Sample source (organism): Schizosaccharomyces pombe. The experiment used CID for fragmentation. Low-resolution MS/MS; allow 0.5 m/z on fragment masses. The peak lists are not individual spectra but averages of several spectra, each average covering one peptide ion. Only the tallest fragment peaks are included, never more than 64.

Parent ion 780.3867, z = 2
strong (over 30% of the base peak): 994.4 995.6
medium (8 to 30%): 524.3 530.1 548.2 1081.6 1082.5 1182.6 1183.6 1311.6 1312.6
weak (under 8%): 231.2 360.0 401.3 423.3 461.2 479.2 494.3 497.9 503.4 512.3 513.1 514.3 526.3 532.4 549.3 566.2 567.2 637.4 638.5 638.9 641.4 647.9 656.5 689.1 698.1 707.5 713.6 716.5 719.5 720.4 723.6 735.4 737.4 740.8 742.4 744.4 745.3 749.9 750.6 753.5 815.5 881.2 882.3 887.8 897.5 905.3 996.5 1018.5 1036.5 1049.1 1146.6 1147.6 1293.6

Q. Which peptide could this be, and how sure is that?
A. FTETSPEMLTYLK (confidence 0.99)

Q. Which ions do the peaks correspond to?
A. 994.4 (y8) | 995.6 (y8 13C) | 1081.6 (y9) | 1182.6 (y10) | 548.2 (b5-H2O) | 1082.5 (y9 13C) | 1311.6 (y11) | 1183.6 (y10 13C) | 524.3 (y4) | 1312.6 (y11 13C) | 497.9 (y8²⁺) | 566.2 (b5) | 637.4 (y5) | 461.2 (b4-H2O) | 423.3 (y3) | 479.2 (b4) | 231.2 (b2-H2O) | 1018.5 (b9-H2O) | 1293.6 (y11-H2O) | 1036.5 (b9) | 897.5 (y7) | 549.3 (b5-H2O 13C) | 905.3 (b8-H2O) | 567.2 (b5 13C)

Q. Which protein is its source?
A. Uncharacterized oxidoreductase C663.09c (SPCC663.09c, Q7Z9I2), residues 203 to 215.